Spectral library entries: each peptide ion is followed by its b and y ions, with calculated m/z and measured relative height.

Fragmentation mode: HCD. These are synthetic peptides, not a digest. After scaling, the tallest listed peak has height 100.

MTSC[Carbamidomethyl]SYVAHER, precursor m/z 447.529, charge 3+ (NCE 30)
175.119 27 y1
233.095 18 b2
256.632 3 y4++
304.162 14 y2
306.167 4 y5++
387.698 4 y6++
431.214 15 y7++
441.220 44 y3
480.158 4 b4
511.230 33 y8++
512.258 100 y4
554.746 36 y9++
605.269 23 y10++
611.326 60 y5
774.389 39 y6
861.421 95 y7
1021.452 19 y8

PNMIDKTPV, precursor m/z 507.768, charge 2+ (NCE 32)
118.086 3 y1
212.103 50 b2
215.139 100 y2
316.187 10 y3
343.143 29 b3
400.702 1 b7++
444.282 4 y4
449.229 3 b8++
456.228 8 b4
559.309 9 y5
571.254 11 b5
672.393 6 y6
699.349 8 b6
800.397 14 b7
803.433 4 y7
917.476 5 y8

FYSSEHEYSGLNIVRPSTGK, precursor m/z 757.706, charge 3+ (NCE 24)
311.139 25 b2
696.386 25 y13++
744.436 25 y7
760.907 25 y14++
829.436 50 y15++
980.990 100 y18++
1063.003 25 b19++

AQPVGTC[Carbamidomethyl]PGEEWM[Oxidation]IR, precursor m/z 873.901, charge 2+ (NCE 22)
200.103 7 b2
297.156 1 b3
396.224 3 b4
453.246 1 b5
554.293 2 b6
714.324 4 b7
774.353 100 y13++
1033.477 10 y8
1193.508 4 y9
1294.555 2 y10
1351.577 8 y11
1547.698 8 y13

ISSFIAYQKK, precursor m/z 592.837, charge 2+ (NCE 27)
147.113 51 y1
201.123 53 b2
275.208 19 y2
403.266 10 y3
435.224 21 b4
449.263 9 y7++
492.779 88 y8++
536.295 88 y9++
548.308 8 b5
566.330 39 y4
637.367 89 y5
750.451 84 y6
897.519 36 y7
910.467 12 b8
984.551 90 y8
1071.583 100 y9

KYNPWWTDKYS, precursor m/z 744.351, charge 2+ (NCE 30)
106.050 3 y1
269.113 68 y2
292.166 38 b2
345.174 35 b5++
397.208 44 y3
406.208 91 b3
503.261 6 b4
512.235 15 y4
541.751 6 y8++
598.772 9 y9++
610.298 6 b9++
613.283 35 y5
689.341 47 b5
691.830 97 b10++
799.362 47 y6
875.420 56 b6
976.468 35 b7
985.441 12 y7
1082.494 71 y8
1091.495 100 b8
1196.537 32 y9
1219.589 38 b9
1359.600 6 y10

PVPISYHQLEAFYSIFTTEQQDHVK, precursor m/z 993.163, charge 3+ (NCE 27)
147.113 18 y1
197.128 76 b2
246.181 12 y2
294.181 12 b3
383.240 24 y3
407.265 12 b4
492.741 6 y8++
498.267 18 y4
543.265 18 y9++
582.806 12 b10++
616.799 29 y10++
618.325 35 b11++
626.326 18 y5
673.341 12 y11++
691.859 24 b12++
716.857 18 y12++
754.384 24 y6
773.390 18 b13++
816.906 24 b14++
883.427 35 y7
907.441 12 y15++
946.983 6 b16++
984.474 65 y8
1085.522 100 y9
1092.534 6 y18++
1161.063 18 y19++
1164.605 12 b10
1232.591 100 y10
1235.642 18 b11
1242.595 6 y20++
1286.111 12 y21++
1345.675 18 y11
1382.710 24 b12
1391.180 41 y23++
1432.707 29 y12
1545.774 6 b13
1595.770 6 y13

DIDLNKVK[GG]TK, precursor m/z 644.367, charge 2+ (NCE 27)
147.113 13 y1
229.118 31 b2
248.160 27 y2
344.145 65 b3
416.256 5 y6++
457.229 12 b4
472.798 47 y7++
490.298 36 y3
530.311 100 y8++
571.272 6 b5
586.854 56 y9++
589.367 42 y4
699.367 4 b6
717.462 31 y5
798.436 19 b7
831.505 74 y6
944.589 24 y7
1040.573 25 b8
1059.616 54 y8
1141.621 12 b9

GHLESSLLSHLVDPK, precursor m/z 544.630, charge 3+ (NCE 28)
147.113 8 y1
195.088 25 b2
219.111 2 b4++
244.166 100 y2
308.172 12 b3
437.214 5 b4
524.246 1 b5
531.272 13 b10++
587.814 13 b11++
611.278 1 b6
637.349 5 b12++
694.862 95 b13++
719.401 5 y13++
724.362 3 b7
795.436 3 y7
837.446 4 b8
924.479 4 b9

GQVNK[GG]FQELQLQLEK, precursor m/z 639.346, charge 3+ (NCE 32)
147.113 22 y1
186.087 100 b2
276.155 11 y2
285.156 12 b3
389.239 33 y3
394.706 2 b6++
399.199 4 b4
436.266 2 y7++
458.735 2 b7++
517.298 32 y4
523.257 3 b8++
579.799 1 b9++
630.382 60 y5
641.337 12 b5
758.441 61 y6
764.399 1 b12++
788.405 11 b6
816.441 9 y12++
865.975 4 y13++
871.525 44 y7
916.464 3 b7
1000.567 49 y8
1045.506 8 b8
1128.626 20 y9
1158.590 3 b9
1275.694 23 y10
1286.649 1 b10